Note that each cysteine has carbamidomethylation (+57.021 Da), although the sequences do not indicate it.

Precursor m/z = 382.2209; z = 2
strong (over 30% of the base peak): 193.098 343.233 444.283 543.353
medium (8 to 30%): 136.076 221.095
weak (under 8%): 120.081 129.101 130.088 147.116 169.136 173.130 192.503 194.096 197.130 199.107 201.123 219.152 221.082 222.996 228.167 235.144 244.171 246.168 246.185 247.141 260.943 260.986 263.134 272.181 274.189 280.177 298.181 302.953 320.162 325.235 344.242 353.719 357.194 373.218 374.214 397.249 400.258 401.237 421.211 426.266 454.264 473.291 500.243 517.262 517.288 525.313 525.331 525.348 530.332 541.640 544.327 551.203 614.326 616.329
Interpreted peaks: 147.116 (y1) | 246.185 (y2) | 343.233 (y3) | 444.283 (y4) | 543.353 (y5) | 272.181 (y5++) | 353.719 (y6++) | 221.095 (b2) | 320.162 (b3) | 421.211 (b4) | 130.088 (y1-NH3) | 426.266 (y4-H2O) | 525.331 (y5-H2O) | 500.243 (b5-H2O) | 193.098 (a2) | 373.218 (precursor-H2O++) | 169.136 (internal-PV-CO) | 173.130 (internal-VT-CO) | 197.130 (internal-PV) | 201.123 (internal-VT) | 298.181 (internal-VTP) | 397.249 (internal-VTPV) | 136.076 (imm(Y))
Possible identities: {"GYVTPVK": 0.99}
Elemental formula: C36H58N8O10; Calculated mass: 762.4276 Da; Matched intensity: 79%; Precursor neutral mass: 762.427 Da; Order not fixed by the main ion series: none

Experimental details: The sample analysed here came from Homo sapiens. Protease: trypsin. Analysis was carried out on TripleTOF 5600.